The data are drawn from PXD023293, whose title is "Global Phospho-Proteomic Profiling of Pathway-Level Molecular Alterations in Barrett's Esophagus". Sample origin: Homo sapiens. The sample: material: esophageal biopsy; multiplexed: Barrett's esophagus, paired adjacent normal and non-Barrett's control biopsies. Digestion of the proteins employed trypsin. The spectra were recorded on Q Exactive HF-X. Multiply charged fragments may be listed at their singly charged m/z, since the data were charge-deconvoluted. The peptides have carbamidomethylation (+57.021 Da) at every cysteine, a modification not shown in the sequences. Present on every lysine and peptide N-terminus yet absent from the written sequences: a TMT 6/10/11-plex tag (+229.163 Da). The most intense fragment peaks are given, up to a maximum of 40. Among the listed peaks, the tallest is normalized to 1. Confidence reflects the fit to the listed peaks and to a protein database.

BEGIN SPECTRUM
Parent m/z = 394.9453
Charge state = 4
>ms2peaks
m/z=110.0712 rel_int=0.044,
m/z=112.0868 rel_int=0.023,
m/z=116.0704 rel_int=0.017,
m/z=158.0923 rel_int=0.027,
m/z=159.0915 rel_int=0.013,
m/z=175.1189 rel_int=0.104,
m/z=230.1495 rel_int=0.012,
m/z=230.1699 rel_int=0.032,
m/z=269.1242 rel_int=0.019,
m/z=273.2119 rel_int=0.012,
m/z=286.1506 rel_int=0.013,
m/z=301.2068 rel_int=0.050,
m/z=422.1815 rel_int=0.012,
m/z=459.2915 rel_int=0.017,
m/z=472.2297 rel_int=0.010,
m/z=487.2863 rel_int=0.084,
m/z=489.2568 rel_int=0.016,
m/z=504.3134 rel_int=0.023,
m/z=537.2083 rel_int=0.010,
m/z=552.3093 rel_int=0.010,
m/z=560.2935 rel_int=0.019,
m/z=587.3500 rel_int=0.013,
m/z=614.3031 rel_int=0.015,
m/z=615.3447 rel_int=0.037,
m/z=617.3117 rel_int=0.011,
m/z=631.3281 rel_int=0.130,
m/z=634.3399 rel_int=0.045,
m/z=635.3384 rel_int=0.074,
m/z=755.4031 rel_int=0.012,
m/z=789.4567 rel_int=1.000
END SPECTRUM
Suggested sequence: GAGHHHTLDSCR [highly likely]
Elemental formula: C61[13C]4H102N23[15N]O20S
Theoretical neutral mass: 1575.7527 Da
Precursor error: -0.4 ppm
Bond coverage: 4 of 11
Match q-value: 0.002
Measured neutral mass: 1575.752 Da
Residues the ladder does not order: G1-H4, H5-L8, S10-C11
Matched peaks: 110.07 -> immonium H; 112.09 -> immonium R-NH3; 158.09 -> y1-NH3; 175.12 -> y1; 230.17 -> tag ion; 422.18 -> y3; 537.21 -> y4; 552.31 -> b4